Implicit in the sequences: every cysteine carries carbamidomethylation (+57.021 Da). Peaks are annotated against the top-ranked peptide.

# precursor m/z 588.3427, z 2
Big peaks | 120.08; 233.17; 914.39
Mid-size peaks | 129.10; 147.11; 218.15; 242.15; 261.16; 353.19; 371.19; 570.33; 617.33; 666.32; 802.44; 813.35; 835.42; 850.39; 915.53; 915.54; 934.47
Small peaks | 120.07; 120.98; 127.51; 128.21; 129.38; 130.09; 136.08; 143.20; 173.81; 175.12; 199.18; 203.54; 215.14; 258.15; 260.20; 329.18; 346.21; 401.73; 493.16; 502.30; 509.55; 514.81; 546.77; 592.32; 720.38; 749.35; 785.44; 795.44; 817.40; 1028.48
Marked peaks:
147.11 → y(1) +K
260.20 → y(2) +I
502.30 → y(5) +GAN
617.33 → y(6) +N[Deamidated]
915.53 → y(9) +IGK
514.81 → y(10) 2+ +L
261.16 → b(2) +FL
802.44 → b(8)
401.73 → b(8) 2+
129.10 → y(1)-H2O
130.09 → y(1)-NH3
329.18 → b(6)-NH3 2+
233.17 → a(2)
120.08 → immonium F
Putative peptide: FLIGKN[Deamidated]GANIK
Certainty: 0.98
Modified residues: deamidation on N6
Chemical formula: C54H90N14O15
Monoisotopic mass: 1174.6710 Da
Precursor error: -0.1 ppm
Explained intensity: 51%
Bonds covered: 7 of 10
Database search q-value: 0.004
Precursor neutral mass: 1174.671 Da
Residues whose order the peaks leave open: I3-K5, G7-A8

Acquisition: Species in the dataset: Spodoptera frugiperda and Trichoplusia ni. Conditions of this sample: strain: High Five; material: cells; extract: tryptic peptides, high pH reversed-phase prefractionated; method: MaxQuant Andromeda peak list, HCD FTMS. Protein digestion was performed with trypsin. Processing: isotope clusters collapsed and converted to charge 1; other peaks left as measured.